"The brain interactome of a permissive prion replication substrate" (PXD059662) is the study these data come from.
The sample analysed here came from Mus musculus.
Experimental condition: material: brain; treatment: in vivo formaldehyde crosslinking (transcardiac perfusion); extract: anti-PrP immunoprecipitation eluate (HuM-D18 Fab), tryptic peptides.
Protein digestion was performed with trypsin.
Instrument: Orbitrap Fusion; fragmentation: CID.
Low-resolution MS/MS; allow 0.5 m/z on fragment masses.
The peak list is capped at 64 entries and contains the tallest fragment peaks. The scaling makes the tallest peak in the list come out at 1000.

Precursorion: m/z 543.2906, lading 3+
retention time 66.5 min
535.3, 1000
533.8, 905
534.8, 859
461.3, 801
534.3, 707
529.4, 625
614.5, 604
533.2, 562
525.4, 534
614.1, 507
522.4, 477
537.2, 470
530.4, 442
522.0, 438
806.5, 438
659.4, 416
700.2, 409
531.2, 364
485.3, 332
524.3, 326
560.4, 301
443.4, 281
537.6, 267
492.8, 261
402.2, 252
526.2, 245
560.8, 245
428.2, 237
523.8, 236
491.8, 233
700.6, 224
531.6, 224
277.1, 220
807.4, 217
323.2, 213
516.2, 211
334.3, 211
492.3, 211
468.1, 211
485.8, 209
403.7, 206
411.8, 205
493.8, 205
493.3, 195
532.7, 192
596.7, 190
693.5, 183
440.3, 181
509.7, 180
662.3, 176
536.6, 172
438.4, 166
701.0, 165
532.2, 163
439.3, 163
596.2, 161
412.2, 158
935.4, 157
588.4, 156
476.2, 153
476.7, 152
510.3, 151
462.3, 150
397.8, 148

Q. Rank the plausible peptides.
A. IK[iTRAQ8plex]FEM[Oxidation]EQNLR
ID confidence: probable
Other candidates: none in contention

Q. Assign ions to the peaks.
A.
b7(2+)	614.1
y6	806.5
y5	659.4
b5(2+)	485.3
p-H2O(3+)	537.6
y3	402.2
y6 iso1	807.4
y6(2+)	403.7
b3	693.5
y7	935.4

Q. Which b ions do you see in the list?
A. b3, b5 and b7.

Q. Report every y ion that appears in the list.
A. y3, y5, y6 and y7.